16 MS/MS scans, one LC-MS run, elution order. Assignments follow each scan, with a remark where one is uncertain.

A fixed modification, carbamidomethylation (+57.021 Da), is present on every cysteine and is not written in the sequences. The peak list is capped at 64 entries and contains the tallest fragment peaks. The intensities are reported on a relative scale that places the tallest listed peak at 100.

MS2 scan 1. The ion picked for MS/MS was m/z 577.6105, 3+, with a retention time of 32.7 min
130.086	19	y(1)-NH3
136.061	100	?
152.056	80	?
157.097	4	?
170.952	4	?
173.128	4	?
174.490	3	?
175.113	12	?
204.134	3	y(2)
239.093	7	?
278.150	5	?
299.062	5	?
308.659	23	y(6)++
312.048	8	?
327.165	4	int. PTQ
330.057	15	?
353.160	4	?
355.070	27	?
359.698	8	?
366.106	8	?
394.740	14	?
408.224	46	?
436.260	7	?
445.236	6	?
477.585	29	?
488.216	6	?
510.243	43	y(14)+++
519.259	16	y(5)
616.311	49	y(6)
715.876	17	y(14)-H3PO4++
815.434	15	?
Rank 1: TTPPTQKPPS[Phospho]PPMSGK
Assignment confidence: more likely than not, 70%
Not ruled out: TTPPT[Phospho]QKPPSPPMSGK - less likely, 10%; TT[Phospho]PPTQKPPSPPMSGK - less likely, 5%
Taxon: Homo sapiens

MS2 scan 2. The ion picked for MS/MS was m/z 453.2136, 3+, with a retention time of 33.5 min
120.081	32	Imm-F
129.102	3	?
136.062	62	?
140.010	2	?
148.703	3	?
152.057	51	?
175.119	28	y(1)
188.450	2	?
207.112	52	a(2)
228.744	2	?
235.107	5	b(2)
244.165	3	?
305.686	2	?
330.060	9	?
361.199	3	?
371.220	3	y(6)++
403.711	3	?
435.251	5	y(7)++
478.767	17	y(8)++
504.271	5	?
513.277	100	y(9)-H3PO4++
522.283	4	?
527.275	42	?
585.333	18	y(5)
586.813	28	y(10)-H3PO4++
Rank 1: SFS[Phospho]SQRPVVDR
Assignment confidence: almost certain, 98%
Chemical formula: C54H89N18O21P | Taxon: Homo sapiens

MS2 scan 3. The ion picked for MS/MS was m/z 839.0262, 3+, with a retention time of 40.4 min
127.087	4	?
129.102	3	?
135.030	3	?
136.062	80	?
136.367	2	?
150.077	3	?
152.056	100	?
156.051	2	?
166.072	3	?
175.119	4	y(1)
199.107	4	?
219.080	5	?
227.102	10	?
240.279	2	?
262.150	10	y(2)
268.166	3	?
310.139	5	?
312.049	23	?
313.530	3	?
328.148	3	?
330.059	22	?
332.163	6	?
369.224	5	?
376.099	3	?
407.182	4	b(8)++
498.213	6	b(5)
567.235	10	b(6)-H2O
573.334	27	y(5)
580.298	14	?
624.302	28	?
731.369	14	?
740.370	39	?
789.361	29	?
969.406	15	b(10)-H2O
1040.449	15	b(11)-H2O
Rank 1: HTGMASIDSSAPETTSDSS[Phospho]PTLSR
Assignment confidence: less likely, 30%
Not ruled out: HTGMASIDSSAPETTSDS[Phospho]SPTLSR - less likely, 10%; HTGMASIDSSAPETTS[Phospho]DSSPTLSR - less likely, 10%

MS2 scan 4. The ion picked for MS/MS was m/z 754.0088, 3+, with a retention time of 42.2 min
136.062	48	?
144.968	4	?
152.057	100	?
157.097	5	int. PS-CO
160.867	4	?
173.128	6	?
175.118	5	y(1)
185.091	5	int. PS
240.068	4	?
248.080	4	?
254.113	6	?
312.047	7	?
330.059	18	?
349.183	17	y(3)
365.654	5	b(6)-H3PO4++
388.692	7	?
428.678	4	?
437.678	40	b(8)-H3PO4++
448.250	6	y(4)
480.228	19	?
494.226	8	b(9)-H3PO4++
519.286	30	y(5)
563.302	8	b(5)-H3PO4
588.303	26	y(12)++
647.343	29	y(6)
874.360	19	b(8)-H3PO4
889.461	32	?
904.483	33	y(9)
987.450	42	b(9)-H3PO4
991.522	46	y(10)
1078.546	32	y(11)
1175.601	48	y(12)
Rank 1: HRSS[Phospho]IS[Phospho]GSLPSSGSLQAVSSR
Assignment confidence: about even, 40%
Not ruled out: HRS[Phospho]SIS[Phospho]GSLPSSGSLQAVSSR - about even, 40%; HRSS[Phospho]ISGS[Phospho]LPSSGSLQAVSSR - less likely, 5%; HRS[Phospho]SISGS[Phospho]LPSSGSLQAVSSR - less likely, 5%
Taxon: Homo sapiens

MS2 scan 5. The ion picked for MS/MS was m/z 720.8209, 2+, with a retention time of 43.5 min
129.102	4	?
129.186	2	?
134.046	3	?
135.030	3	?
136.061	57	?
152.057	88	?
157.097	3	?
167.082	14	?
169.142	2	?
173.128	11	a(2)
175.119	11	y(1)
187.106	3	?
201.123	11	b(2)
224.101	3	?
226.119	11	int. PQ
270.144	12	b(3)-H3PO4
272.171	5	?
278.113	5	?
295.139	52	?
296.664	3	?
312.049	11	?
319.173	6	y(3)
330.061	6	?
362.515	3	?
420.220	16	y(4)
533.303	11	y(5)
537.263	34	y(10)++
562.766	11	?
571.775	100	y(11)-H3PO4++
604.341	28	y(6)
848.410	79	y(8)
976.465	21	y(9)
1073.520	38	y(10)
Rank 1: SLS[Phospho]PQEDALTGSR
Assignment confidence: almost certain, 99%
Chemical formula: C55H94N17O26P | Taxon: Homo sapiens

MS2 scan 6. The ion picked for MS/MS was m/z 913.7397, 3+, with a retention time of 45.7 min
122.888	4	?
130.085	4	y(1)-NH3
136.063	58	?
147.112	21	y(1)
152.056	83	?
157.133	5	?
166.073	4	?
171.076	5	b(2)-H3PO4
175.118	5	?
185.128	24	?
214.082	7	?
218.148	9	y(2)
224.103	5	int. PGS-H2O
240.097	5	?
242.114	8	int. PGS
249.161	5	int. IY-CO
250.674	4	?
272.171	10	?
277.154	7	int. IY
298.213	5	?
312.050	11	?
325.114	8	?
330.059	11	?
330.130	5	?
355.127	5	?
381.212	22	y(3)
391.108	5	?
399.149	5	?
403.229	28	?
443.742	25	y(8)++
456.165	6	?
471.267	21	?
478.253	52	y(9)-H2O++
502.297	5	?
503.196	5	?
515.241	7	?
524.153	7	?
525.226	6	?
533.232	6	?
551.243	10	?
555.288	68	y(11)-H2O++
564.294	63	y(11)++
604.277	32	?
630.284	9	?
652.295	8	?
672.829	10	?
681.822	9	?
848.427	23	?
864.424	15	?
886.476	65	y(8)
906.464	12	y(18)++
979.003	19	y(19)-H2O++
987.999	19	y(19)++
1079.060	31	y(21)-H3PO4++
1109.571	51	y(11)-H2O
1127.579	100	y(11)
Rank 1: TS[Phospho]SES[Phospho]IYSRPGSSIPGSPGHTIYAK
Assignment confidence: less likely, 30%
Not ruled out: T[Phospho]SSES[Phospho]IYSRPGSSIPGSPGHTIYAK - less likely, 15%; TS[Phospho]SESIYSRPGSSIPGS[Phospho]PGHTIYAK - less likely, 15%; T[Phospho]SSESIYSRPGSSIPGS[Phospho]PGHTIYAK - less likely, 10%

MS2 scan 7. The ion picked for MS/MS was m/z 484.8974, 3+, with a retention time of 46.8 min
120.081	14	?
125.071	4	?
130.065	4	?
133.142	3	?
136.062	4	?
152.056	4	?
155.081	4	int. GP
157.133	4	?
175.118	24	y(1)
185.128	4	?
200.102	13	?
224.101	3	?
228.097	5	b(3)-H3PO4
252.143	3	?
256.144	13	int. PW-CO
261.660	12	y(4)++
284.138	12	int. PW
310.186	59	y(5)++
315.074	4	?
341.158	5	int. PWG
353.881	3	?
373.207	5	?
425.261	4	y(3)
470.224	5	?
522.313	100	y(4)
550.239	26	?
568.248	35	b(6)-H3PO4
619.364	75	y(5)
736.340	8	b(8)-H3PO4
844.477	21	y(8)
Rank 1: GST[Phospho]PWGPAPPLHR
Assignment confidence: about even, 60%
Not ruled out: GS[Phospho]TPWGPAPPLHR - about even, 40%
Taxon: Homo sapiens

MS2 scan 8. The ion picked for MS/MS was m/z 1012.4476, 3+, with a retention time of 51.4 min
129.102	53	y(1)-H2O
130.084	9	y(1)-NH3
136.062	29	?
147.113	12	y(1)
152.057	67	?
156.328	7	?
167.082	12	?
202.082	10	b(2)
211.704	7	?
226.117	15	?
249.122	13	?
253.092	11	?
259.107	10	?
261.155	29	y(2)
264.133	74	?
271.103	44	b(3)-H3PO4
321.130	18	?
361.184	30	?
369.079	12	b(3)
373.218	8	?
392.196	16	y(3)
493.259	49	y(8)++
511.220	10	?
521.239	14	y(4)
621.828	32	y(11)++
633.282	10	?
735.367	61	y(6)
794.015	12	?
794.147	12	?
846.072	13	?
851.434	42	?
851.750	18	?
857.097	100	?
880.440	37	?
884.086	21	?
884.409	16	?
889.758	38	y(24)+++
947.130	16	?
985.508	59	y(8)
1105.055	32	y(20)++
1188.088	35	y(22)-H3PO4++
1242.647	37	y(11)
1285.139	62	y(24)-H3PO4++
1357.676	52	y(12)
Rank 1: NSS[Phospho]PPPS[Phospho]PNKNNNAVDSGIHLTIEMNK
Assignment confidence: highly likely, 85%
Not ruled out: NS[Phospho]SPPPS[Phospho]PNKNNNAVDSGIHLTIEMNK - less likely, 5%
Chemical formula: C120H197N37O49P2S | Taxon: Homo sapiens

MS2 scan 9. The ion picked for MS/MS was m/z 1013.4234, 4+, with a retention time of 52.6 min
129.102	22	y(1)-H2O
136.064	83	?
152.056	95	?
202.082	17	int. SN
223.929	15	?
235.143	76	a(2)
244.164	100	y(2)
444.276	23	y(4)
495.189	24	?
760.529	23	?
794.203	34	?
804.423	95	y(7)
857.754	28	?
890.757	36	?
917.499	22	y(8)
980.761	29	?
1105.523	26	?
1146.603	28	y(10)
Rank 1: YVES[Phospho]DDEKPLDDETVNEDASNENSENDITMQSLPK
Assignment confidence: less likely, 20%
Not ruled out: YVESDDEKPLDDETVNEDASNENS[Phospho]ENDITMQSLPK - less likely, 15%; YVESDDEKPLDDETVNEDAS[Phospho]NENSENDITMQSLPK - less likely, 15%; YVESDDEKPLDDET[Phospho]VNEDASNENSENDITMQSLPK - less likely, 10%

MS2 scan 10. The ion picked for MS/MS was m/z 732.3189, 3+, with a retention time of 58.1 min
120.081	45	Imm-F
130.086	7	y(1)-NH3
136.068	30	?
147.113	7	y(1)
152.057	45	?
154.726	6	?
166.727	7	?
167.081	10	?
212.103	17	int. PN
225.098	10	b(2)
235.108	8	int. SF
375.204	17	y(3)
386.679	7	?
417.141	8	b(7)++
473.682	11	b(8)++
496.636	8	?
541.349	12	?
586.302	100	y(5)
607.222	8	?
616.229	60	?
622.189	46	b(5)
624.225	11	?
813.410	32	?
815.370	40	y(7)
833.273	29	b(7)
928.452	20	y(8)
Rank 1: SHS[Phospho]TEPNLSSFLNDPNPMK
Assignment confidence: more likely than not, 65%
Not ruled out: SHST[Phospho]EPNLSSFLNDPNPMK - less likely, 20%; S[Phospho]HSTEPNLSSFLNDPNPMK - less likely, 15%
Taxon: Homo sapiens

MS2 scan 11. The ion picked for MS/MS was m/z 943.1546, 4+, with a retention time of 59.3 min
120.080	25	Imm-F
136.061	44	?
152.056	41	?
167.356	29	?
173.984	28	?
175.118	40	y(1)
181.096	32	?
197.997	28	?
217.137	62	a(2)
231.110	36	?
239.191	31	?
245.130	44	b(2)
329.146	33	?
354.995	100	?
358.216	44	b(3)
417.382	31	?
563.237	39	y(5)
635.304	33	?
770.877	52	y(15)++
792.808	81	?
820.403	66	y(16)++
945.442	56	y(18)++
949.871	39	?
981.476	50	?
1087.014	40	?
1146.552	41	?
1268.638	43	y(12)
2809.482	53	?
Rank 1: MLLASTS[Phospho]SCASDDFDQASYVGTNPSHSLLAGESDR
Assignment confidence: less likely, 15%
Not ruled out: MLLASTSS[Phospho]CASDDFDQASYVGTNPSHSLLAGESDR - less likely, 15%; MLLASTSSCAS[Phospho]DDFDQASYVGTNPSHSLLAGESDR - less likely, 15%; MLLAS[Phospho]TSSCASDDFDQASYVGTNPSHSLLAGESDR - less likely, 10%

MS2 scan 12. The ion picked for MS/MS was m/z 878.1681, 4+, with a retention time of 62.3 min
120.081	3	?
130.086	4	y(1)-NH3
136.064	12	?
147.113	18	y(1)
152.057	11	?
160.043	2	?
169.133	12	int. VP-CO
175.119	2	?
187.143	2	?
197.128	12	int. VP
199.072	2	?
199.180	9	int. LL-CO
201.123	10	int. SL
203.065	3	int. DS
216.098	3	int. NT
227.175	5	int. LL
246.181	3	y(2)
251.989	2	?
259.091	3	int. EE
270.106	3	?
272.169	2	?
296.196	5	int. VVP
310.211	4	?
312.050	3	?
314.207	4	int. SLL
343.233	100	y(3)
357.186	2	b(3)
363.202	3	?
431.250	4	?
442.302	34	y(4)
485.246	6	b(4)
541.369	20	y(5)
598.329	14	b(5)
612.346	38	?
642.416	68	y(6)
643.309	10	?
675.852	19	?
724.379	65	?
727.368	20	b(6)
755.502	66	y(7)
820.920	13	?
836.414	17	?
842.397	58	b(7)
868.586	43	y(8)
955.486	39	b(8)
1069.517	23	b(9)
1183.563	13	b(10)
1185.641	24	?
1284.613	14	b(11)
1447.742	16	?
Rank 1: RAEQIEDINNTGTES[Phospho]ASEEGDDSLLITVVPVK
Assignment confidence: less likely, 25%
Not ruled out: RAEQIEDINNTGTESAS[Phospho]EEGDDSLLITVVPVK - less likely, 25%; RAEQIEDINNTGTESASEEGDDS[Phospho]LLITVVPVK - less likely, 25%; RAEQIEDINNTGT[Phospho]ESASEEGDDSLLITVVPVK - less likely, 15%
Taxon: Homo sapiens

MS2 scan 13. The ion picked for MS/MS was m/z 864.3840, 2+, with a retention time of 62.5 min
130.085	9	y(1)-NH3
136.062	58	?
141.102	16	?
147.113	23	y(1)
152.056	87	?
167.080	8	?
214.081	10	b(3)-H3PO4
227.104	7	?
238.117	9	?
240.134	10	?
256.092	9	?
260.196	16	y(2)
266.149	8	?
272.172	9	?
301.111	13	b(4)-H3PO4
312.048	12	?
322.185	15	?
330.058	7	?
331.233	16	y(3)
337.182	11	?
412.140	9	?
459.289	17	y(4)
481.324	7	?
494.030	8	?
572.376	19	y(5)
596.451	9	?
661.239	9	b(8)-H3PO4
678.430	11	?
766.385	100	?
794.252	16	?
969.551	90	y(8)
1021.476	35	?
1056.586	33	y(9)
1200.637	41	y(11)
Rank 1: S[Phospho]SGSEGSSPNWLQALK
Assignment confidence: about even, 45%
Not ruled out: SS[Phospho]GSEGSSPNWLQALK - less likely, 35%; SSGS[Phospho]EGSSPNWLQALK - less likely, 20%
Taxon: Homo sapiens

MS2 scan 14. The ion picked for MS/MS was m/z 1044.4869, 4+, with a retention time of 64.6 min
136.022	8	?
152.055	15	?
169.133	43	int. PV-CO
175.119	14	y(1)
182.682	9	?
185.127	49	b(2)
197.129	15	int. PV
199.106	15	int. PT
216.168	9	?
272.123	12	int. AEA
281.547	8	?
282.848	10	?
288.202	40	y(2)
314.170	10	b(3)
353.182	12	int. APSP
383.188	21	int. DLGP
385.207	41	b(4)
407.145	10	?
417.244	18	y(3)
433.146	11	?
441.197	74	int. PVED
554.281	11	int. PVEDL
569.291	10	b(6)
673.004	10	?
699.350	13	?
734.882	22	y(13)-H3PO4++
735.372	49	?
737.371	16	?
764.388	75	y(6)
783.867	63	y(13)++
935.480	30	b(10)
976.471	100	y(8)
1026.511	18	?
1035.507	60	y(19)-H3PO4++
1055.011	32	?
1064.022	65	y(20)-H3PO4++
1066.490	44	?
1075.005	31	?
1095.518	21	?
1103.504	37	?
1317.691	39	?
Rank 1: LAEAPSPAPTPS[Phospho]PTPVEDLGPQTSTSPGRLS[Phospho]PDFAEELR
Assignment confidence: about even, 55%
Not ruled out: LAEAPSPAPTPSPT[Phospho]PVEDLGPQTSTSPGRLS[Phospho]PDFAEELR - less likely, 30%

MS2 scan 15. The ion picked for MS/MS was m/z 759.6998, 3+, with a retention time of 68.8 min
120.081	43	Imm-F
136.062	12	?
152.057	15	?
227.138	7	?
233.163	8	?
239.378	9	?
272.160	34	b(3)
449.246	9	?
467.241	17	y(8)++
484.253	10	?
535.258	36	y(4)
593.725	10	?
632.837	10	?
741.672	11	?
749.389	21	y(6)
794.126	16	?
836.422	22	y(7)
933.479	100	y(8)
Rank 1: SALVTSSSS[Phospho]LPSFPSTLSWSR
Assignment confidence: less likely, 30%
Not ruled out: SALVTSSSSLPS[Phospho]FPSTLSWSR - less likely, 15%; SALVTS[Phospho]SSSLPSFPSTLSWSR - less likely, 15%; SALVTSS[Phospho]SSLPSFPSTLSWSR - less likely, 10%

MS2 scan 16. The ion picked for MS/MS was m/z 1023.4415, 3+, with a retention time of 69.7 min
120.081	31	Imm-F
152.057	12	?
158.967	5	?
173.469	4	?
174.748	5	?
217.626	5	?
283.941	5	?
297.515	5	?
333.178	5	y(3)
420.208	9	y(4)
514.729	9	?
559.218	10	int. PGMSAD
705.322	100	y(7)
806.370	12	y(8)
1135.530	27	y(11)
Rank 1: ESLS[Phospho]GDTGSLSCDNALFVIDTTPGMSADK
Assignment confidence: less likely, 15%
Not ruled out: ES[Phospho]LSGDTGSLSCDNALFVIDTTPGMSADK - less likely, 15%; ESLSGDTGS[Phospho]LSCDNALFVIDTTPGMSADK - less likely, 10%; ESLSGDTGSLS[Phospho]CDNALFVIDTTPGMSADK - less likely, 10%

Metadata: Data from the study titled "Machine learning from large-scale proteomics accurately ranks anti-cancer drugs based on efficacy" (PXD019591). Taxonomy: Homo sapiens. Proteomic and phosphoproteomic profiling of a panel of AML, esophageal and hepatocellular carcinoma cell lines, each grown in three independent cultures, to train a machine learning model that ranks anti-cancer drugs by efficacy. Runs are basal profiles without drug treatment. Sample details: material: cancer cell line. The peptides result from digestion with trypsin. The spectra were recorded on Q Exactive Plus.